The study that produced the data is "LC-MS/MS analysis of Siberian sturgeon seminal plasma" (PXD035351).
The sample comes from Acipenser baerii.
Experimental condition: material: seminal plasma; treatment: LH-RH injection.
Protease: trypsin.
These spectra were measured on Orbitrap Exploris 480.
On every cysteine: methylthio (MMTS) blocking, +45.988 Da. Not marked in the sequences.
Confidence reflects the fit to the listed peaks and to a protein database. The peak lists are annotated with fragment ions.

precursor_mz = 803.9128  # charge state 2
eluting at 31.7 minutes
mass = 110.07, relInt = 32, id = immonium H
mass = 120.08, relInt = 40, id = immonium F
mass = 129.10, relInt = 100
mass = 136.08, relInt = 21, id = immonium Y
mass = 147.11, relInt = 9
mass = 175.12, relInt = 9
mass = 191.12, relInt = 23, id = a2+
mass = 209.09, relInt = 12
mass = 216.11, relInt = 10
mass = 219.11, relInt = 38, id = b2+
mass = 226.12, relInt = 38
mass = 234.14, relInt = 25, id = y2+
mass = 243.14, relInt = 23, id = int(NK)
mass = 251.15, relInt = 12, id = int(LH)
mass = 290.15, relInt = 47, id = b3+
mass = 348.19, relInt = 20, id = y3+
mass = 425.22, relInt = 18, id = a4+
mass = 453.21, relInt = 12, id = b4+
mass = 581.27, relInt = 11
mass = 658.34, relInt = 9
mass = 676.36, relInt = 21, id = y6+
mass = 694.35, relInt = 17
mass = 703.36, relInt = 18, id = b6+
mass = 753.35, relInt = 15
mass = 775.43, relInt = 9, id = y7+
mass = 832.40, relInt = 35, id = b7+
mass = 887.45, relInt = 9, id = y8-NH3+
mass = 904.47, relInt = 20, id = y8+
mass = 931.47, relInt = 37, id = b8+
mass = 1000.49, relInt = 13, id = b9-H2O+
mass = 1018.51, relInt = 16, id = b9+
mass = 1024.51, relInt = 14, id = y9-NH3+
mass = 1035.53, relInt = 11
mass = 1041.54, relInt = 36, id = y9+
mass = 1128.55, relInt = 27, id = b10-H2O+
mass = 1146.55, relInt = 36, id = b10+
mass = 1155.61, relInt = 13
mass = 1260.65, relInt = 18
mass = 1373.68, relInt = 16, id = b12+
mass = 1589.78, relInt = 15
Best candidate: FAAYLHEVSQINKS
Est. probability: 99%
Theoretical neutral mass: 1605.8151 Da; Share of listed intensity explained: 68%; Bond coverage: 11 of 13; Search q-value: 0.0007; Order taken from the database: F1-A2, K13-S14